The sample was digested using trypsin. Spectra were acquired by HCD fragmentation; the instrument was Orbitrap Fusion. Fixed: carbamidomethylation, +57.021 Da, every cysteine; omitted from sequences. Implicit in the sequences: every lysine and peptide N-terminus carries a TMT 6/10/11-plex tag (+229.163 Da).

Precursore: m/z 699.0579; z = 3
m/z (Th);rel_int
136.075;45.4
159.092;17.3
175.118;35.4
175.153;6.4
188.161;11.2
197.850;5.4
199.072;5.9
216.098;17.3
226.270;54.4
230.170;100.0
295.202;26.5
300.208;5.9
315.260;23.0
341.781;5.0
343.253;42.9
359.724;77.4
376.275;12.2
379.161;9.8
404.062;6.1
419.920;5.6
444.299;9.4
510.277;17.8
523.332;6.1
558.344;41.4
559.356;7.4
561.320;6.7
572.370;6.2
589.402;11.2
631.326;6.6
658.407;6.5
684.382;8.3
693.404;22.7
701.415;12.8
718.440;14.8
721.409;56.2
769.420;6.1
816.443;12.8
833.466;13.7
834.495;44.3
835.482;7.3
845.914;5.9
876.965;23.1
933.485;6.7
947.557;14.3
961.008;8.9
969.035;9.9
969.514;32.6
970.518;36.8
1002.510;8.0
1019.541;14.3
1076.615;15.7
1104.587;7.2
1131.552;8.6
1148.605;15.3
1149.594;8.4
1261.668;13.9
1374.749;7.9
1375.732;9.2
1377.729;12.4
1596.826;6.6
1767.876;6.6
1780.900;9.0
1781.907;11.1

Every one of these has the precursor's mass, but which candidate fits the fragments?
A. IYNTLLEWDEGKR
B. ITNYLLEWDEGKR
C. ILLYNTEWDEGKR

ITNYLLEWDEGKR, candidate B.

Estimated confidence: 99%
Identified fragments: 136.075 is Y immonium, 159.092 is W immonium, 175.118 is y1, 216.098 is internal TN, 230.170 is cleaved tag, 295.202 is y3^2, 315.260 is a1, 343.253 is b1, 359.724 is y4^2, 379.161 is internal TNY, 444.299 is b2, 510.277 is y6^2, 558.344 is b3, 572.370 is y3-17, 589.402 is y3, 701.415 is y4-17, 718.440 is y4, 721.409 is b4, 769.420 is y10^2, 816.443 is y5-17, 833.466 is y5, 834.495 is b5, 876.965 is y12^2, 961.008 is b12^2, 1002.510 is y6-17, 1019.541 is y6, 1076.615 is b7, 1131.552 is y7-17, 1148.605 is y7, 1261.668 is y8, 1374.749 is y9, 1377.729 is b9